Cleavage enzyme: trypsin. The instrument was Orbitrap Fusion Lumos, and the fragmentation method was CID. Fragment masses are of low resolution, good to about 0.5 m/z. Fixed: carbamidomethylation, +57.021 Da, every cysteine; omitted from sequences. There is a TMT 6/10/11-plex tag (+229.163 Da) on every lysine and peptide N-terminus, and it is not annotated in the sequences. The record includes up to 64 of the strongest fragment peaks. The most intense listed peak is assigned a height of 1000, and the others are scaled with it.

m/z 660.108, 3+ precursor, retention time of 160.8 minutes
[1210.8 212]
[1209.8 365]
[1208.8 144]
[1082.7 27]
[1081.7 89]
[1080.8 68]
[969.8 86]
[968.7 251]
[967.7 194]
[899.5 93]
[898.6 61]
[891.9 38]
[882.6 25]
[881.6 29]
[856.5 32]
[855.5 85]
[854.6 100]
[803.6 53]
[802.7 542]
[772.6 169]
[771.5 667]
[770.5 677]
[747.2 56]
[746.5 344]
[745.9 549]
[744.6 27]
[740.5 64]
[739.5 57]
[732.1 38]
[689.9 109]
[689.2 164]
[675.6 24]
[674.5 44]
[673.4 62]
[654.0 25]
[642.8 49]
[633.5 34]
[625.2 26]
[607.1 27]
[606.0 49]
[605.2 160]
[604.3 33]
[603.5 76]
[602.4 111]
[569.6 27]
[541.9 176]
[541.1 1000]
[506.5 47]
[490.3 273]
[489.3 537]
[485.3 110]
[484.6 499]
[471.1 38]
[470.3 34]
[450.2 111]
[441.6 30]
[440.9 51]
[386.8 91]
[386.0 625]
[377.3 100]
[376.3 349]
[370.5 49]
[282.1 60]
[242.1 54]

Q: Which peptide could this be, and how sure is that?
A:
- LLLGIDILQPAIIK, probability 0.99

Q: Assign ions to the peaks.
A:
mz,ion
376.3,y1
489.3,y2
602.4,y3
673.4,y4
770.5,y5
386.0,y5++
898.6,y6
506.5,y7++
739.5,b5
854.6,b6
967.7,b7
484.6,b7++
1080.8,b8
541.1,b8++
1208.8,b9
605.2,b9++
689.2,b11++
745.9,b12++
881.6,y6-NH3
377.3,y1 isotope

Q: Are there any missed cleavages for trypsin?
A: There are none.

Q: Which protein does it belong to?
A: Fanconi anemia group D2 protein (FANCD2, Q9BXW9), residues 138 to 151.